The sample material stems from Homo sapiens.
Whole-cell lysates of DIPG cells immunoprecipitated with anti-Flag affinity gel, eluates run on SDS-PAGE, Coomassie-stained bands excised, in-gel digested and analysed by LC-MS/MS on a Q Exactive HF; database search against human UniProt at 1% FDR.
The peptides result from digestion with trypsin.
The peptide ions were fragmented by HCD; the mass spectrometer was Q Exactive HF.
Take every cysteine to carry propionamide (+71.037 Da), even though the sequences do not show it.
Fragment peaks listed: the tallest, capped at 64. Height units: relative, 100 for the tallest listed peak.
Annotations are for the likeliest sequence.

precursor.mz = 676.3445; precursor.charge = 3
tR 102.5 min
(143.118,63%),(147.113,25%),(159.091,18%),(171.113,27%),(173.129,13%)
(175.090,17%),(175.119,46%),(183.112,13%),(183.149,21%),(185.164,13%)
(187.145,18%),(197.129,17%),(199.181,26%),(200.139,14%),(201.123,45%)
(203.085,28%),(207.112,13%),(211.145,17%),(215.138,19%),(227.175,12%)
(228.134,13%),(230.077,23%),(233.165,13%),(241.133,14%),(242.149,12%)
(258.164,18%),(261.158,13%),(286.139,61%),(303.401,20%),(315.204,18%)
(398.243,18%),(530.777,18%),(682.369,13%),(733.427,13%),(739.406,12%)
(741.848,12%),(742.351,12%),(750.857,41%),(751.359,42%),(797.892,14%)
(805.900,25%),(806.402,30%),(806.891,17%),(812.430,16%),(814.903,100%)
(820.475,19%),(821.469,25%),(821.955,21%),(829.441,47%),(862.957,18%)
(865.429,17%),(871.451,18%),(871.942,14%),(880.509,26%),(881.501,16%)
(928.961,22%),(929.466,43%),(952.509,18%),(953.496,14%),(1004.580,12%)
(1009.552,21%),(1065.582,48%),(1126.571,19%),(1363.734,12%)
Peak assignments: none
Peptide: unknown